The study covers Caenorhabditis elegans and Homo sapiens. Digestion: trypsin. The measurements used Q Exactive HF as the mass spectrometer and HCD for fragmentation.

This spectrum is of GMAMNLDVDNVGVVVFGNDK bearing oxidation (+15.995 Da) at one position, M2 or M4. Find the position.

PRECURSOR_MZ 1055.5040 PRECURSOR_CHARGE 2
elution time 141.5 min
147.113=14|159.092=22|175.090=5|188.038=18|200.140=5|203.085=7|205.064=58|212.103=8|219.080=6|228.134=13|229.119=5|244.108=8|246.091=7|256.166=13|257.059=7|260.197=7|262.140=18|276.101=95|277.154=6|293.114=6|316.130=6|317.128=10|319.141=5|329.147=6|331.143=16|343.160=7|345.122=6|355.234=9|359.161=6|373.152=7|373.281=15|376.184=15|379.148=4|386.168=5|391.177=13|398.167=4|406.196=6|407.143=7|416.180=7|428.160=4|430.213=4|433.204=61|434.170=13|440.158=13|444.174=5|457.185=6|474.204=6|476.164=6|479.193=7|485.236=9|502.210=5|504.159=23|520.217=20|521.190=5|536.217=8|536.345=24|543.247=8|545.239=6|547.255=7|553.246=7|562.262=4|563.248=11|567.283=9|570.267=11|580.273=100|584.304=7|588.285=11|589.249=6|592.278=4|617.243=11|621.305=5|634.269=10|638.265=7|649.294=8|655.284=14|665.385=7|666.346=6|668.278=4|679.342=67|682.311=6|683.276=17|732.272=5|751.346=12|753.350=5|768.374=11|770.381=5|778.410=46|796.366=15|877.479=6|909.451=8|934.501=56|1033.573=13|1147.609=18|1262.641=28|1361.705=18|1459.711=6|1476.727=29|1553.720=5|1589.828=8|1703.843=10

M2 is the site: GM[+15.9949]AMNLDVDNVGVVVFGNDK. b2 at 205.064 and b3 at 276.101: consistent with M2, not with M4.

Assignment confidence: confident, 99%
Annotated peaks:
147.113 y1
175.090 AM-CO internal
200.140 NL-CO internal
203.085 AM internal
205.064 b2
212.103 b3-CH4SO
219.080 M[+15.9949]A internal
228.134 NL internal
229.119 LD internal
246.091 MN internal
256.166 VGV internal
262.140 y2
276.101 b3
317.128 AMN internal
319.141 FGN internal
329.147 VDN internal
343.160 NLD internal
355.234 VGVV internal
359.161 y3-NH3
376.184 y3
379.148 a4
386.168 DNVG internal
407.143 b4
416.180 y4-NH3
430.213 AMNL internal
433.204 y4
434.170 FGND internal
444.174 DVDN internal
457.185 b5-CH4SO
474.204 MNLD internal
504.159 b5-NH3
521.190 b5
562.262 y5-H2O
563.248 y5-NH3
570.267 b6-CH4SO
580.273 y5
617.243 b6-NH3
634.269 b6
679.342 y6
732.272 b7-NH3
778.410 y7
877.479 y8
934.501 y9
1033.573 y10
1147.609 y11
1262.641 y12
1361.705 y13
1459.711 y14-NH3
1476.727 y14
1589.828 y15